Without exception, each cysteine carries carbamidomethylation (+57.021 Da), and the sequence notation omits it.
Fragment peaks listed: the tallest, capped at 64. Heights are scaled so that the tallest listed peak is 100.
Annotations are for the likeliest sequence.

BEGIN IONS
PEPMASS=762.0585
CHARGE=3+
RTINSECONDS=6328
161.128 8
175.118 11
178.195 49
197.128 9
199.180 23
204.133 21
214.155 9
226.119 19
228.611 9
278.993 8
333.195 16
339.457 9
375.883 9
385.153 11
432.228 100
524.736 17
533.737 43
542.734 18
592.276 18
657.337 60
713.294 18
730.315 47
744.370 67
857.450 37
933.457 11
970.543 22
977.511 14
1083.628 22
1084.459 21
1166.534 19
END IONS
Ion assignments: {"y2 +GK": 204.133, "y4 +PM": 432.228, "y6 +PQ": 657.337, "y7 +S": 744.370, "y8 +L": 857.450, "y9 +L": 970.543, "y10 +L": 1083.628, "b6": 730.315, "b3-NH3": 385.153, "b6-NH3": 713.294, "b10-H2O": 1084.459, "a2": 214.155, "int PQ": 226.119}
Candidates:
1. QLCEQAPSTSVLLLSPQPMGK | 0.90
Elemental formula: C98H166N26O32S2; Theoretical neutral mass: 2283.1603 Da; Mass error: -2.9 ppm; Explained intensity: 61%; Backbone bonds with an ion: 8 of 20; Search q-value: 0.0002; Protein: Alanine--tRNA ligase, mitochondrial (AARS2, Q5JTZ9); Position in protein: 902-922; Neutral mass: 2283.154 Da; Residues whose order the peaks leave open: Q1-A6, P7-V11, P16-Q17, P18-M19, G20-K21

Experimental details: The specimen is from Homo sapiens. Recorded for this sample: material: retinal pigment epithelium, organelle-enriched fraction; clinical group: early AMD (Minnesota Grading System stage 2). Enzymatic digestion was performed using trypsin. Note that the instrument was Orbitrap Fusion Lumos.